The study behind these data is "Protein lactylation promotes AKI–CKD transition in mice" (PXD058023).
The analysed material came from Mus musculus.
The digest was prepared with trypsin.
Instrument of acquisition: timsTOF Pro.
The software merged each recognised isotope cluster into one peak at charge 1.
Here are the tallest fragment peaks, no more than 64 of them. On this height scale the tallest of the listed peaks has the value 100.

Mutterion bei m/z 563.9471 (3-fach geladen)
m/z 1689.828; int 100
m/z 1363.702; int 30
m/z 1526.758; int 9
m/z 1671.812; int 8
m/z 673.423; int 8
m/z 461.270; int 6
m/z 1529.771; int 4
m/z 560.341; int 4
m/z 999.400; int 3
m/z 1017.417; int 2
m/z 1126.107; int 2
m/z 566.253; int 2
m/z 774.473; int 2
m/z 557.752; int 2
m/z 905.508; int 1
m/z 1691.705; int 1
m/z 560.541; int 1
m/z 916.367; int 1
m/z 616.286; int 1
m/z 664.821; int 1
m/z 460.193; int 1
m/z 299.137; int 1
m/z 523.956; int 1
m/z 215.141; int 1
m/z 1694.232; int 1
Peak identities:
299.137	a2
461.270	y4
560.341	y5
664.821	b11^2
673.423	y6
774.473	y7
905.508	y8
916.367	b7
999.400	b8-H2O
1017.417	b8
1363.702	y12
1526.758	y13
1689.828	p
Matches:
1. YYSAHYMTLVVQSK (prob. 0.99)
Modified residues: none | Formula: C78H116N18O22S | Error: -2.2 ppm | Intensity explained: 87% | Cleavages seen: 8 of 13 | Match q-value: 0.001 | Source protein: Nardilysin (Nrdc, Q8BHG1) | Species: Mus musculus | Precursor neutral mass: 1688.819 Da